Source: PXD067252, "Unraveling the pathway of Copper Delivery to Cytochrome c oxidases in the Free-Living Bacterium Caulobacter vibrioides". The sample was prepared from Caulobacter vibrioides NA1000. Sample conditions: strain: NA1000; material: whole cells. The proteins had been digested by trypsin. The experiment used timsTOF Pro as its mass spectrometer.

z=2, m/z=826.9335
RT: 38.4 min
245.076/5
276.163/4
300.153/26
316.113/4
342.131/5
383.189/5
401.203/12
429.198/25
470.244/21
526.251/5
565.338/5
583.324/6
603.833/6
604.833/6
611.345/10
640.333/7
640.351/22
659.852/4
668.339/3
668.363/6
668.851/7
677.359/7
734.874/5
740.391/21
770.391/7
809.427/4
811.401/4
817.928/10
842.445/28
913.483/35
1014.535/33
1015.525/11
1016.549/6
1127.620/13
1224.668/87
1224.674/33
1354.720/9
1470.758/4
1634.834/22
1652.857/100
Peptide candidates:
1. LADEPLTATTGIGHTR, 0.99
PTMs: none; Chemical formula: C70H117N21O25; Calculated mass: 1651.8529 Da; Cleavages seen: 12 of 15; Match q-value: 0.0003; Taxon: Caulobacter vibrioides; Peptide ends: one end was not made by the enzyme; Order not shown by the fragments: G13-H14, T15-R16
Annotation:
DE internal: 245.076
y2: 276.163
b3: 300.153
ADE internal: 316.113
DEP internal: 342.131
a4: 401.203
b4: 429.198
y4: 470.244
b5: 526.251
y5: 583.324
y12-H2O^2+: 603.833
y6: 640.351
y13-H2O^2+: 668.363
y13-NH3^2+: 668.851
y13^2+: 677.359
y14^2+: 734.874
b7: 740.391
y15^2+: 770.391
parent-H2O^2+: 817.928
y8: 842.445
y9: 913.483
y10: 1014.535
y11: 1127.620
y12: 1224.668
parent: 1652.857